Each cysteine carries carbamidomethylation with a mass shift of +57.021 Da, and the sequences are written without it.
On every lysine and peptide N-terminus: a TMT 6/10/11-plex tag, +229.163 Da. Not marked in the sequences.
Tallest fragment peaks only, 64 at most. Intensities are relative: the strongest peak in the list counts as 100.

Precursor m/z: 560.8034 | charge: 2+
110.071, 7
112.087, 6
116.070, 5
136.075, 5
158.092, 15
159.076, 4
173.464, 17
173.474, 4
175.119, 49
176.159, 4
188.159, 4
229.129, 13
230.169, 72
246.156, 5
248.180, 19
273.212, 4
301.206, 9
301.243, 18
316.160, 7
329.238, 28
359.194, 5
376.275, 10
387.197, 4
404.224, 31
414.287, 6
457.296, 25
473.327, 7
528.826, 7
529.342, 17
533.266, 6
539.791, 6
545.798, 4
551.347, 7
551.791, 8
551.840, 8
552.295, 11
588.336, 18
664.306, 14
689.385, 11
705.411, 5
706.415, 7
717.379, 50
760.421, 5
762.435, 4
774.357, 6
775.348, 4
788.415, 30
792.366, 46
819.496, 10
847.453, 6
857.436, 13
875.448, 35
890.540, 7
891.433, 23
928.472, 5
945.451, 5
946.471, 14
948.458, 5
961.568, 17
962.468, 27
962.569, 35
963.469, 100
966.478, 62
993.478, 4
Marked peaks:
175.119  y1 +R
246.156  y2 +A
404.224  y4 +AS
533.266  y5 +E
664.306  y6 +M
792.366  y7 +Q
329.238  b1 +V
457.296  b2 +Q
588.336  b3 +M
717.379  b4 +E
788.415  b5 +A
875.448  b6 +S
158.092  y1-NH3
229.129  y2-NH3
316.160  y3-NH3
387.197  y4-NH3
774.357  y7-H2O
857.436  b6-H2O
928.472  b7-H2O
301.243  a1
689.385  a4
760.421  a5
847.453  a6
551.791  prec-H2O^2
159.076  internal-AS
112.087  immonium R-NH3
230.169  intact tag
552.295  prec-H2O^2 13C
Likeliest peptide: VQMEASAR
Posterior probability: 99%
Mods: only the fixed ones
Formula: C43[13C]4H82N13[15N]O15S
Monoisotopic mass: 1119.5909 Da
Precursor mass error: +1.2 ppm
Explained intensity: 53%
Bonds covered: 7 of 7
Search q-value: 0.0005
Protein's organism: Chaetomium thermophilum
Stretches of unproven order: none

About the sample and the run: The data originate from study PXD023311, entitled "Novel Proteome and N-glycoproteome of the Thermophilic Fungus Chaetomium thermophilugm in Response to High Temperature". The sample was prepared from Thermochaetoides thermophila. Recorded for this sample: strain: CGMCC 3.17990; material: mycelium; medium: CCM medium; time: 3 days growth; temperature: 30, 50 and 55 °C mixed in one TMT set; fraction: 16. Protease: trypsin. Fragment spectra were generated by HCD and measured on Q Exactive Plus.